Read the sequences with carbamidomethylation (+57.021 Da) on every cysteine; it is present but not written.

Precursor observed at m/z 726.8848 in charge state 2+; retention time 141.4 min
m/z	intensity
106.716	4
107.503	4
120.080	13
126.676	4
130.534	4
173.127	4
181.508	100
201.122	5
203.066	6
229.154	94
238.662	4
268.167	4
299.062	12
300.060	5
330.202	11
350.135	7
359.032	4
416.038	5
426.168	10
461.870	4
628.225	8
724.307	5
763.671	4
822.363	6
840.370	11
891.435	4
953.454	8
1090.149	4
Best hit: SDFYDIVLVATPL, very strong, 99%
Modifications: none; Formula: C69H105N13O21; Theoretical neutral mass: 1451.7548 Da; Error: +0.2 ppm; Explained intensity: 49%; Bonds covered: 7 of 12; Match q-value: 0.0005; Protein's organism: Homo sapiens
Peak assignments: 229.154 y2+, 330.202 y3+, 203.066 b2+, 350.135 b3+, 628.225 b5+, 840.370 b7+, 953.454 b8+, 822.363 b7-H2O+, 426.168 int(DFY), 120.080 imm(F)

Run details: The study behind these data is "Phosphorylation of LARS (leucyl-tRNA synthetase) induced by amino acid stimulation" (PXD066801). Species sampled: Homo sapiens. Conditions of this sample: strain: HEK293T; material: cells; genotype: overexpression of FLAG-tagged LARS; extract: anti-FLAG affinity purification, in-gel digest of LARS band. Digestion of the proteins employed trypsin. Instrument | Orbitrap Eclipse.